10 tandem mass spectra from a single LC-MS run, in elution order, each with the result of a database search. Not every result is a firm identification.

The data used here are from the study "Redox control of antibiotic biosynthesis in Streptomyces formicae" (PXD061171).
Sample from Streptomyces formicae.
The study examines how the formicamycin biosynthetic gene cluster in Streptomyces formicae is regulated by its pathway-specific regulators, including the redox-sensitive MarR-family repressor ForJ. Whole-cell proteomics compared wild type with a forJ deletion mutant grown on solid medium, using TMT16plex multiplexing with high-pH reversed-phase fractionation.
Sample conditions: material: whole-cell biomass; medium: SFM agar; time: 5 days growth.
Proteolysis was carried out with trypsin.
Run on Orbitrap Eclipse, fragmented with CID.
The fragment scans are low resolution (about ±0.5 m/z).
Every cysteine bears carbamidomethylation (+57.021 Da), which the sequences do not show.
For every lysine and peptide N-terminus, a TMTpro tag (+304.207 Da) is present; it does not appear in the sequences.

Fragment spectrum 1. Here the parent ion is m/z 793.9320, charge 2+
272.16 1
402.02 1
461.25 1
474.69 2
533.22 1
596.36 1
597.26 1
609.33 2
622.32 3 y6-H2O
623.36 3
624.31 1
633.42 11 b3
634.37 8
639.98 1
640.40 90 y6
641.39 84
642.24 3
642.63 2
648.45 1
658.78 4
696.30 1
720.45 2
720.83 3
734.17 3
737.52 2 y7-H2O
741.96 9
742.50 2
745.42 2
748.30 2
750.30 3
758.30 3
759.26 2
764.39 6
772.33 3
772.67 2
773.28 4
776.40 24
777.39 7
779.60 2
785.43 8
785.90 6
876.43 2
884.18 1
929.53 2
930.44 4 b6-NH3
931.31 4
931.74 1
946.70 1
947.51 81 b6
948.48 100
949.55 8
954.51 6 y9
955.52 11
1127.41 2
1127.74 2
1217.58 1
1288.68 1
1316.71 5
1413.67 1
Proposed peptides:
1. RGDAQDPTAVPR (90%)

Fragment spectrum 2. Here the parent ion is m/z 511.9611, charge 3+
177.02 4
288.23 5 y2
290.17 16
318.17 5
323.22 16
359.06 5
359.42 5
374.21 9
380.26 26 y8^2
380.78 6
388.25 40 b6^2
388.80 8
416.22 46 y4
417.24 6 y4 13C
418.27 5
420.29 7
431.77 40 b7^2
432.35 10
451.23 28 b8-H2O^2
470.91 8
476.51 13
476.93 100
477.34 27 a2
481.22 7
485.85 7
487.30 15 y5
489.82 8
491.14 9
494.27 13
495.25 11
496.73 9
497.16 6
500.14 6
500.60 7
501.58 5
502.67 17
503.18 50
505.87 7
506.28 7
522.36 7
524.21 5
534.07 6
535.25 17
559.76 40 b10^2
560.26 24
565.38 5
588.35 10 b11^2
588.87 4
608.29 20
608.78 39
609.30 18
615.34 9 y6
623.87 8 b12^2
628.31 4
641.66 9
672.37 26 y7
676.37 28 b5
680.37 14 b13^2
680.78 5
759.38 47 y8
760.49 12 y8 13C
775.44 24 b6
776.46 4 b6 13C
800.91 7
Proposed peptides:
1. ISGGGVSGQAGALR (99%)

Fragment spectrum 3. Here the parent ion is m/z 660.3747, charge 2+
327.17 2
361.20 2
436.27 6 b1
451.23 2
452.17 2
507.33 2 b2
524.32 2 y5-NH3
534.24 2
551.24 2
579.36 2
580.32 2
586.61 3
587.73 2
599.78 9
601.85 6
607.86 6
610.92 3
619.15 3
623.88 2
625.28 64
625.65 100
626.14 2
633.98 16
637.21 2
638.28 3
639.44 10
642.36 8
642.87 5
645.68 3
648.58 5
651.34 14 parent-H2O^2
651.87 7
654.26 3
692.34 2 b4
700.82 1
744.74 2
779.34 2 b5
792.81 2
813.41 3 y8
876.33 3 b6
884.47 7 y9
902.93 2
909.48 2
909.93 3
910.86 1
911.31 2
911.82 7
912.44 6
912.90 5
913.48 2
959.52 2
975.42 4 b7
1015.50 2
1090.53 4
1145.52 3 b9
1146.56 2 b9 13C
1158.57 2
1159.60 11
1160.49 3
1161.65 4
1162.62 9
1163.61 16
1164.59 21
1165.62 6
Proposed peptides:
1. MAANSPVGLR (90%)

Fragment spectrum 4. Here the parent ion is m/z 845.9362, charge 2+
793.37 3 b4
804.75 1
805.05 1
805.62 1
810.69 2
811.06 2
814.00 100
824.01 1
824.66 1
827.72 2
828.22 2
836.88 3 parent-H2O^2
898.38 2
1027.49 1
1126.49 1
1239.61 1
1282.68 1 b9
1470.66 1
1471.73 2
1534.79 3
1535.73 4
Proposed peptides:
1. M(ox)IVETSATESFR (70%)
2. M(ox)LVETSATESFR (15%)
Mass alone cannot separate the I and L versions.

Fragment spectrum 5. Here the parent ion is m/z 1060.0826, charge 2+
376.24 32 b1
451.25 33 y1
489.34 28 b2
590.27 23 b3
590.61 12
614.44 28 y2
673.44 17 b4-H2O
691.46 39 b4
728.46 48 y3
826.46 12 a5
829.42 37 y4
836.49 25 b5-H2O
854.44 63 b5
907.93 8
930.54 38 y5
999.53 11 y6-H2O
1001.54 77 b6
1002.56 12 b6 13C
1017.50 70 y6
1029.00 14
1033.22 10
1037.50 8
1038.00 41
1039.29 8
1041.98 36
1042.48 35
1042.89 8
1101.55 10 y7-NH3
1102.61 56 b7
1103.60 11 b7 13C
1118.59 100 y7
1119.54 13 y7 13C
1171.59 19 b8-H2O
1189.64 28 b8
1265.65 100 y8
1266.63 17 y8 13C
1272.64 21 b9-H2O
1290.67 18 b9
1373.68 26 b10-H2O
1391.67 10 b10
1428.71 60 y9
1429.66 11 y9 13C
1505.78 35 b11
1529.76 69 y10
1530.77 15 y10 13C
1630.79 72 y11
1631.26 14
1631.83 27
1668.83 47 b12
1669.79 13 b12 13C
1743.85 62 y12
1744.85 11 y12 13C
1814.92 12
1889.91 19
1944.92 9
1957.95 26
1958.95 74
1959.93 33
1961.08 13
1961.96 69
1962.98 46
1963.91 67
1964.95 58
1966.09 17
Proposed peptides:
1. ALTTYFTSTTNYK (99%)

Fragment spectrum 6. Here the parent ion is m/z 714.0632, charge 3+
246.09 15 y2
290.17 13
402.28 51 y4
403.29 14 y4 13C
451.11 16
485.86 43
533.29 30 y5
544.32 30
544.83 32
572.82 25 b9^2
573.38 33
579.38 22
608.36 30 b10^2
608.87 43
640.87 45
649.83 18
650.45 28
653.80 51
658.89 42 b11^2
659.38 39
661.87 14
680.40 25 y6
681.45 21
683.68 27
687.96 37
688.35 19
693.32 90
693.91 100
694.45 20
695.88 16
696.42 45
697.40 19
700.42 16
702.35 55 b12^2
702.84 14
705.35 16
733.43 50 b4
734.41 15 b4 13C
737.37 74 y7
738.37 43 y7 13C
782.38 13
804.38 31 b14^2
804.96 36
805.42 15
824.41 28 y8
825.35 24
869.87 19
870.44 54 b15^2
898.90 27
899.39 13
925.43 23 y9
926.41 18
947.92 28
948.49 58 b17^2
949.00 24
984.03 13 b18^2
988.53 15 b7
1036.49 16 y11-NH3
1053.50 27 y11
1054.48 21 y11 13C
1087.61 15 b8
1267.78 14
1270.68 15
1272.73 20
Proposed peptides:
1. TLLTPSAVGATSGFMGVAR (99%)

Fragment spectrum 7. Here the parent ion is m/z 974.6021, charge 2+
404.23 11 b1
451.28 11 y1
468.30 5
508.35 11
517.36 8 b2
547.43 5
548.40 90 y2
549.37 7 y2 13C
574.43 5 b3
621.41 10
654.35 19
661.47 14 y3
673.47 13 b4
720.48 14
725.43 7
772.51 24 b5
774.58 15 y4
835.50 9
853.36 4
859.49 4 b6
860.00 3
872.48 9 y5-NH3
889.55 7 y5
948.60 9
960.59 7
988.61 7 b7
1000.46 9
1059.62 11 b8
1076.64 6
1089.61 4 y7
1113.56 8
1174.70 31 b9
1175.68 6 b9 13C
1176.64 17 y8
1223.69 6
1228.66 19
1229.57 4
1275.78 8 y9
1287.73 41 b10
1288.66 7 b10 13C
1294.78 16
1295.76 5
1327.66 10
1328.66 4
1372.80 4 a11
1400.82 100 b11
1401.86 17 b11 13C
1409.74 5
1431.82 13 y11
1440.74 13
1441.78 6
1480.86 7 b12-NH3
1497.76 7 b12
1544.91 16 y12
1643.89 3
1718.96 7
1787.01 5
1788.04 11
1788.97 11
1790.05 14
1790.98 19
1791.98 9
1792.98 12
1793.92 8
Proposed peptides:
1. VIGVVSEADLLPK (99%)

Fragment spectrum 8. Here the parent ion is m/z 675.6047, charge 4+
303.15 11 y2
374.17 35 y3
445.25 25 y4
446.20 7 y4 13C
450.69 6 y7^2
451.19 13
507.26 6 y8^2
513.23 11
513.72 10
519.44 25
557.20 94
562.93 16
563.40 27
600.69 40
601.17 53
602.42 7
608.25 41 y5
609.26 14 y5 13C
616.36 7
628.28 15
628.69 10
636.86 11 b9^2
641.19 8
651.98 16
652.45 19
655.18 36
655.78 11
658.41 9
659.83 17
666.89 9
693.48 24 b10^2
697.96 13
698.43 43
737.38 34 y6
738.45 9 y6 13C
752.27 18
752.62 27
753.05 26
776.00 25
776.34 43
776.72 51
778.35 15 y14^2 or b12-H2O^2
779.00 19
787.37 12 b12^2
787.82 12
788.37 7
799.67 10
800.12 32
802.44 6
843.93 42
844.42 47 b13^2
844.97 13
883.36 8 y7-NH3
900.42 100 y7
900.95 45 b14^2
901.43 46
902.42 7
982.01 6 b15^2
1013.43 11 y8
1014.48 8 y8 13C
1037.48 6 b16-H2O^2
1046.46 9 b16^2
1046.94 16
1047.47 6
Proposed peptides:
1. DRDPEVQGALSTLLYEYAAQR (99%)

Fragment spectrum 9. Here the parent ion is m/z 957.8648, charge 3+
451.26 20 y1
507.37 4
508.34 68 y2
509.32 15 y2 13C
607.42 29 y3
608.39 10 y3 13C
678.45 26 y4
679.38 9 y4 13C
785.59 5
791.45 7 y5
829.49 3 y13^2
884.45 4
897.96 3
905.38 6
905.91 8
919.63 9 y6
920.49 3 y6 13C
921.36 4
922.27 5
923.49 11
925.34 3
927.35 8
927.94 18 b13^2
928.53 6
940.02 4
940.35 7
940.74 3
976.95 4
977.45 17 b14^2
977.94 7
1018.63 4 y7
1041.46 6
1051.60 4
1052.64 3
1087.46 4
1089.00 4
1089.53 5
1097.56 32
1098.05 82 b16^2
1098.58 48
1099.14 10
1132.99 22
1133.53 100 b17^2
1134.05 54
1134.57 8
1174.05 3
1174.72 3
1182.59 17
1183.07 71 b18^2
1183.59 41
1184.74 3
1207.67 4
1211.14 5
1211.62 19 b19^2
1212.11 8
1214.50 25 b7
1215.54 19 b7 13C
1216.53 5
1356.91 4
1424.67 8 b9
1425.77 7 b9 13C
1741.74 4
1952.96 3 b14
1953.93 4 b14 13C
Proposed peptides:
1. WTYDSEQPLSTQLVQLAVGK (90%)

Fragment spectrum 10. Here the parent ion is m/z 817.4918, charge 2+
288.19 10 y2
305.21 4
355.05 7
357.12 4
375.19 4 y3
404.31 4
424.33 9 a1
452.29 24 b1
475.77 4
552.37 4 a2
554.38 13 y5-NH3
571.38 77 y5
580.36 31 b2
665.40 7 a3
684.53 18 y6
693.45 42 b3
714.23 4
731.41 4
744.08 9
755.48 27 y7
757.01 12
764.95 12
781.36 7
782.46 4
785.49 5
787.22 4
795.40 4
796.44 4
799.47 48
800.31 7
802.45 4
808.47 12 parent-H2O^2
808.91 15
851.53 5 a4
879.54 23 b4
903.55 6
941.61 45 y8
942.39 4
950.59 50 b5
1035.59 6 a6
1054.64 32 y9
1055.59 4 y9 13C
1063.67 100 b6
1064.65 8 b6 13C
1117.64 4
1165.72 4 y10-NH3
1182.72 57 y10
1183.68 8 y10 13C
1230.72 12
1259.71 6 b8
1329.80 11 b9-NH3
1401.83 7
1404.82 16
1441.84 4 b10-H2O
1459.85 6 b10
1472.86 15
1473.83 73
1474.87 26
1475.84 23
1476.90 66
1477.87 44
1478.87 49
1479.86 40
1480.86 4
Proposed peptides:
1. FQLWAIPVSLR (99%)